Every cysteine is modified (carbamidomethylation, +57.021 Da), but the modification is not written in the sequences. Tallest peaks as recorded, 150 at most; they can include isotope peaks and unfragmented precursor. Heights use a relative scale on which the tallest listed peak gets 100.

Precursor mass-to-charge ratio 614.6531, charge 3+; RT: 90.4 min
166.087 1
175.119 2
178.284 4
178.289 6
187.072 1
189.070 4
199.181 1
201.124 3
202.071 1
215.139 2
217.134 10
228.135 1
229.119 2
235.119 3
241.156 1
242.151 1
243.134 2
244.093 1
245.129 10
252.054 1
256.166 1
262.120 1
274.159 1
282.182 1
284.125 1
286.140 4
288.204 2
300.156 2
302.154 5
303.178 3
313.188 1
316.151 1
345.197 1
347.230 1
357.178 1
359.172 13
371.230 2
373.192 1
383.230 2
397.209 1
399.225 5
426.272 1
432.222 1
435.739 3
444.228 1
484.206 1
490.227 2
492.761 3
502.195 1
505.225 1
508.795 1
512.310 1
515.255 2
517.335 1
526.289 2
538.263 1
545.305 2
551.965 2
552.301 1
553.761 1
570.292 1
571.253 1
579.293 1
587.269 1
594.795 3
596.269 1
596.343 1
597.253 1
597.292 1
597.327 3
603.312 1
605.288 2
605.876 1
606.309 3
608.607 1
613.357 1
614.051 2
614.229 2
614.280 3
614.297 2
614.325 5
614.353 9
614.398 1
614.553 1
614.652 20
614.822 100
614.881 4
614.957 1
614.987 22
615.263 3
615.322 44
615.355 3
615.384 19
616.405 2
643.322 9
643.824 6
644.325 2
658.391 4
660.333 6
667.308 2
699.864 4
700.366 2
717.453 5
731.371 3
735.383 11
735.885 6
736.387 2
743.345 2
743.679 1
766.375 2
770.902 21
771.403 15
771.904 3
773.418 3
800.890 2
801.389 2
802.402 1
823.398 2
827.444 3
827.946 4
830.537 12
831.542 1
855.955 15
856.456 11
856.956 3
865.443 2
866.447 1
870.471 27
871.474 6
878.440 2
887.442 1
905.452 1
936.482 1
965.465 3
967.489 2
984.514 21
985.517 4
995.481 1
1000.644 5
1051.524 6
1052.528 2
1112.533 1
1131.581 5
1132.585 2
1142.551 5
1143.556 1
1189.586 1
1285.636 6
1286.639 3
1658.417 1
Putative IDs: {"MGIAALPHWVVESFER": "99%"}
Modifications: none
Molecular formula: C85H128N22O22S
Calculated monoisotopic mass: 1840.9294 Da
Precursor error: +4.4 ppm
Matched intensity: 28%
Backbone bonds with an ion: 13 of 15
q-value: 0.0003
Protein: HTH-type transcriptional regulator MetR (metR, P0A9G0)
Position in protein: 232-247
Residues the ladder does not order: S13-E15
Interpreted peaks:
* 175.12 = y1
* 189.07 = b2
* 242.15 = internal GIA
* 256.17 = internal IAA
* 274.16 = a3
* 282.18 = internal ALP
* 302.15 = b3
* 313.19 = internal GIAA
* 316.15 = internal VES
* 345.20 = a4
* 373.19 = b4
* 444.23 = b5
* 538.26 = y4
* 551.97 = y14³⁺
* 552.30 = y14³⁺ 13C
* 594.80 = y9²⁺
* 614.65 = precursor³⁺
* 643.32 = y10²⁺
* 643.82 = y10²⁺ 13C
* 644.33 = y10²⁺ 13C2
* 667.31 = y5
* 699.86 = y11²⁺
* 700.37 = y11²⁺ 13C
* 735.38 = y12²⁺
* 735.89 = y12²⁺ 13C
* 736.39 = y12²⁺ 13C2
* 766.38 = y6
* 770.90 = y13²⁺
* 771.40 = y13²⁺ 13C
* 771.90 = y13²⁺ 13C2
* 773.42 = b8-H2O
* 827.44 = y14²⁺
* 827.95 = y14²⁺ 13C
* 855.96 = y15²⁺
* 856.46 = y15²⁺ 13C
* 856.96 = y15²⁺ 13C2
* 865.44 = y7
* 866.45 = y7 13C
* 1051.52 = y8
* 1052.53 = y8 13C
* 1285.64 = y10
* 1286.64 = y10 13C
Apparently also in the isolation window: LEPGELYYFAGIDEAR [z=3] - b2 243.13, b4 397.21, y4 490.23, y5 603.31, y6 660.33, y7 731.37, b7 802.40, y8 878.44, b8 965.47, b9 1112.53

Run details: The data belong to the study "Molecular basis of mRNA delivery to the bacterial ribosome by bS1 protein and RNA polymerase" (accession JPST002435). The sample material stems from Escherichia coli. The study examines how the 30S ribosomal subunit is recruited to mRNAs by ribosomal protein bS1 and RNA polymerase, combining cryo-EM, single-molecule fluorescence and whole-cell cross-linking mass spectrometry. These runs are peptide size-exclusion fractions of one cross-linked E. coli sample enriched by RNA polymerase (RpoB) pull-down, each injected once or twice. Sample details: fraction: peptide SEC fraction 10. Proteins were digested with trypsin. The instrument was Orbitrap Fusion Lumos, and the fragmentation method was HCD.